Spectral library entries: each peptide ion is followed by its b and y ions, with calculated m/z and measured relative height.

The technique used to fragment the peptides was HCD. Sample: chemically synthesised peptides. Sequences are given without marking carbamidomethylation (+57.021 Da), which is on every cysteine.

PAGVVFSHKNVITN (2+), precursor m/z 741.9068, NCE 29
133.06/16 y1
169.10/15 b2
226.12/37 b3
234.11/59 y2
325.19/70 b4
424.26/43 b5
568.81/47 b11^2
625.36/100 b12^2
675.88/77 b13^2
912.49/18 y8
1059.56/32 y9
1136.62/22 b11
1158.63/28 y10
1249.71/22 b12

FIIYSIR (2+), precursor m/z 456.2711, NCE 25
175.12/2 y1
261.16/28 b2
288.20/1 y2
326.19/4 y5^2
374.24/3 b3
375.24/8 y3
382.74/1 y6^2
538.30/34 y4
651.38/100 y5
737.42/1 b6
764.47/7 y6

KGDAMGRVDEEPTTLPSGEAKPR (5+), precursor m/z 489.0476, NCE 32
136.59/1 y2^2
175.12/7 y1
186.12/1 b2
236.16/5 y4^2
272.17/14 y2
281.16/10 y8^3
300.68/1 y5^2
301.15/2 b3
318.85/1 y9^3
329.19/4 y6^2
358.68/1 b7^2
372.19/1 b4
372.70/11 y7^2
400.27/4 y3
408.21/1 b8^2
418.57/4 y12^3
421.23/100 y8^2
462.88/1 b13^3
465.73/8 b9^2
471.30/9 y4
477.77/9 y9^2
503.23/1 b5
504.59/1 y14^3
528.30/3 y10^2
530.25/15 b10^2
578.82/2 y11^2
594.77/32 b11^2
600.35/2 y5
627.35/1 y12^2
643.30/2 b12^2
657.37/9 y6
693.82/2 b13^2
744.40/13 y7
841.45/12 y8
930.45/1 b9
1188.53/1 b11

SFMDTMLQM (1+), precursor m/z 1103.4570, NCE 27
235.11/30 b2
278.12/39 y2
366.15/17 b3
391.20/21 y3
481.18/49 b4
522.24/13 y4
582.22/92 b5
623.29/3 y5
713.26/100 b6
738.32/3 y6
826.35/64 b7
869.36/4 y7
954.41/16 b8

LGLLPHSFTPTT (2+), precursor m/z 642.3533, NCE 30
120.07/30 y1
171.11/42 b2
221.11/20 y2
284.20/97 b3
318.17/100 y3
397.28/11 b4
419.21/9 y4
483.77/3 b9^2
494.33/1 b5
532.30/5 b10^2
582.82/3 b11^2
631.39/7 b6
653.31/2 y6
718.42/7 b7
790.37/5 y7
865.49/16 b8
887.43/43 y8
966.54/81 b9
1000.51/10 y9
1063.59/2 b10
1113.59/3 y10
1164.64/8 b11
1170.62/7 y11

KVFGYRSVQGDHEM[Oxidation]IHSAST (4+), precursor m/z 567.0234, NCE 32
120.07/100 y1
207.10/83 y2
228.17/22 b2
251.15/3 b6^3
278.13/4 y3
365.17/6 y4
375.24/3 b3
376.22/2 b6^2
432.26/3 b4
446.20/4 y8^2
458.90/10 b12^3
501.92/8 b13^3
514.73/9 y9^2
550.93/23 b14^3
561.81/5 b10^2
588.62/8 b15^3
611.94/17 y16^3
619.32/49 b11^2
630.95/20 y17^3
634.31/61 b16^3
663.32/28 b17^3
679.97/78 y18^3
687.00/19 b18^3
687.85/12 b12^2
713.00/41 y19^3
716.01/14 b19^3
752.37/7 b13^2
762.35/10 y7
825.89/13 b14^2
882.43/14 b15^2
891.39/4 y8
945.92/4 y17^2

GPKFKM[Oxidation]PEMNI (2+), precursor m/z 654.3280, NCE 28
132.10/53 y1
155.08/64 b2
246.14/74 y2
283.18/100 b3
430.24/98 b4
531.76/99 b9^2
603.28/64 y5
705.38/54 b6
878.41/65 y7
1025.48/72 y8
1176.55/57 b10

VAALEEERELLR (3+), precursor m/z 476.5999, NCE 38
171.11/30 b2
175.12/37 y1
242.15/5 b3
288.20/5 y2
343.72/14 y5^2
401.29/10 y3
408.24/19 y6^2
472.76/15 y7^2
514.26/1 b9^2
530.33/7 y4
537.28/19 y8^2
593.82/26 y9^2
629.34/100 y10^2
664.86/93 y11^2
686.43/1 y5
815.47/1 y6
944.52/1 y7
1073.56/1 y8

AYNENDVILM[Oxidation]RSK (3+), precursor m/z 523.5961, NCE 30
147.11/7 y1
234.14/2 y2
235.11/15 b2
325.69/2 y5^2
349.15/1 b3
382.23/1 y6^2
390.25/4 y3
431.76/4 y7^2
489.28/3 y8^2
537.28/8 y4
546.30/11 y9^2
610.82/18 y10^2
650.37/18 y5
667.84/100 y11^2
707.26/2 b6
749.37/16 y12^2
763.45/17 y6
806.33/1 b7
862.52/6 y7
977.54/3 y8
1091.59/5 y9

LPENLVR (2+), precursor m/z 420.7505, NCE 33
175.12/12 y1
211.14/14 b2
274.19/5 y2
364.21/100 y6^2
387.27/4 y3
454.23/4 b4
501.31/36 y4
630.36/58 y5
727.41/48 y6